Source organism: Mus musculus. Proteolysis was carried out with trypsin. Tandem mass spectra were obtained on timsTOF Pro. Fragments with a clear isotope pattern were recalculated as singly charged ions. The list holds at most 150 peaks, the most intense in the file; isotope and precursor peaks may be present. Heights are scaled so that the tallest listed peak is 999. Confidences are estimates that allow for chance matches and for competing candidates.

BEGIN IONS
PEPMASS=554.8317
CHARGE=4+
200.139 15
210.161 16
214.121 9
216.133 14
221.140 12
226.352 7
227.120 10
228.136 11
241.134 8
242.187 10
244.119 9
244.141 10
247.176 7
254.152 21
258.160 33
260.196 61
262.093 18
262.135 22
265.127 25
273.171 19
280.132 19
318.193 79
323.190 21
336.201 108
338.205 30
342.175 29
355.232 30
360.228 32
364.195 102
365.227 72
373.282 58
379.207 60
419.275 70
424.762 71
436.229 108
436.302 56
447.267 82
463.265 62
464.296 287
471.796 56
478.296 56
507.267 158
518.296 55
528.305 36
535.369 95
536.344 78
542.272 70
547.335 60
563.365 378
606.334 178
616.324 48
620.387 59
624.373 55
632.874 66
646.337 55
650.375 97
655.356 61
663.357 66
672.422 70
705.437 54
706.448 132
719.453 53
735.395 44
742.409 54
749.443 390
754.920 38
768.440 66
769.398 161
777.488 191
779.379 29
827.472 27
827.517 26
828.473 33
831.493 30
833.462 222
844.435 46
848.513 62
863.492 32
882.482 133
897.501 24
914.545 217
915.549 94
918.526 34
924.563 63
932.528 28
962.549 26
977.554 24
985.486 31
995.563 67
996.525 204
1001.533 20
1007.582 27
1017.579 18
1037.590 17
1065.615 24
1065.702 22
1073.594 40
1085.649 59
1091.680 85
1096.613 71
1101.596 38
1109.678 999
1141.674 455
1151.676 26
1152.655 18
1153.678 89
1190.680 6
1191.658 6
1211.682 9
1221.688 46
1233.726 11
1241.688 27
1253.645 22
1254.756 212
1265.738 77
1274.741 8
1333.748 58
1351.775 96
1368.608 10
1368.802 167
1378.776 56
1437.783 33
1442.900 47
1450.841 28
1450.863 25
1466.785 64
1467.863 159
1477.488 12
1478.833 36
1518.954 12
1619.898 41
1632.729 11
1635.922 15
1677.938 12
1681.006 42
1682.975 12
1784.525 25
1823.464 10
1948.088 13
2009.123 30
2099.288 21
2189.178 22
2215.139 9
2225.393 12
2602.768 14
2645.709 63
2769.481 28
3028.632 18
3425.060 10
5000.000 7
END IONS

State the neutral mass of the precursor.
It is 2215.298 Da, since (m/z − 1.00728) × 4 gives that value.

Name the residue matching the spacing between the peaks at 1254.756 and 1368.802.
Observed difference: 114.046. Matching residue: asparagine (N). Residue mass: 114.043.

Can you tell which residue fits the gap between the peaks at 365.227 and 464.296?
The residue mass of valine (V) is 99.068, which matches the gap of 99.069.

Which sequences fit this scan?
KVHVVWVNIGGLHAAVYLLK, 99%

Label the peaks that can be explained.
260.196 (y(2) +LK), 373.282 (y(3) +L), 536.344 (y(4) +Y), 706.448 (y(6) +AV), 777.488 (y(7) +A), 914.545 (y(8) +H), 1141.674 (y(11) +GGL), 1254.756 (y(12) +I), 1368.802 (y(13) +N), 1467.863 (y(14) +V), 827.472 (y(15)(2+) +W), 365.227 (b(3) +KVH), 464.296 (b(4) +V), 563.365 (b(5) +V), 749.443 (b(6) +W), 848.513 (b(7) +V), 424.762 (b(7)(2+)), 962.549 (b(8) +N), 242.187 (y(2)-H2O), 897.501 (y(8)-NH3), 1351.775 (y(13)-NH3), 1450.841 (y(14)-NH3), 210.161 (b(2)-H2O), 447.267 (b(4)-NH3), 831.493 (b(7)-NH3), 436.302 (a(4)), 535.369 (a(5)), 336.201 (int(VHV)), 342.175 (int(NIGG)), 379.207 (int(GLHA)), 915.549 (y(8) isotope)

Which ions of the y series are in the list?
y2, y3, y4, y6, y7, y8, y11, y12, y13, y14 and y15.

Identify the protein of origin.
tRNA (guanine(6)-N(2))-methyltransferase THUMP3 (Thumpd3, P97770), residues 466 to 485.